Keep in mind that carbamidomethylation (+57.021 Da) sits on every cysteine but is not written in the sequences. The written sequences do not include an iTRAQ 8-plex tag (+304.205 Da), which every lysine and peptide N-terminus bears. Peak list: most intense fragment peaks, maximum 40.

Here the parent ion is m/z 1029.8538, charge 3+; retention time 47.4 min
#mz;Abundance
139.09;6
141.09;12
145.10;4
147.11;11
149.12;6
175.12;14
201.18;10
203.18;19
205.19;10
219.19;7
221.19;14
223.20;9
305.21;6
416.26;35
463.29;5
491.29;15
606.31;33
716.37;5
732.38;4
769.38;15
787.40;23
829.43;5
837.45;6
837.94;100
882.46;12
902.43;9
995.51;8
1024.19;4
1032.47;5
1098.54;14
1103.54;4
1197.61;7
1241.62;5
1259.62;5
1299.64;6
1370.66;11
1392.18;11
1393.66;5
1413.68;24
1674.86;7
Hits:
1. WDYITDVTDPNKEDAANDAAVR	99%
Elemental formula: C120[13C]14H207N35[15N]2O46
Monoisotopic mass: 3086.5406 Da
Mass error: -0.3 ppm
Intensity explained: 69%
Bonds covered: 13 of 21
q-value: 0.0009
Interpreted peaks: [(175.12, "y1"), (416.26, "y4"), (463.29, "a1"), (491.29, "b1"), (606.31, "b2"), (716.37, "y7"), (732.38, "y11(2+)"), (769.38, "b3"), (787.40, "y8"), (829.43, "y13-17(2+)"), (837.94, "y13(2+)"), (882.46, "b4"), (902.43, "y9"), (995.51, "y16(2+)"), (1024.19, "precursor-17(3+)"), (1098.54, "b6"), (1103.54, "y18(2+)"), (1197.61, "b7"), (1241.62, "y20(2+)"), (1413.68, "b9"), (1674.86, "y13")]

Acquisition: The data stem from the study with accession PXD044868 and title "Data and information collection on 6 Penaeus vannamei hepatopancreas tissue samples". Derived from Penaeus vannamei. Sample conditions: material: hepatopancreas; treatment: white spot syndrome virus infection; time: 12 h post infection. Digested with trypsin. Acquired on Q Exactive HF.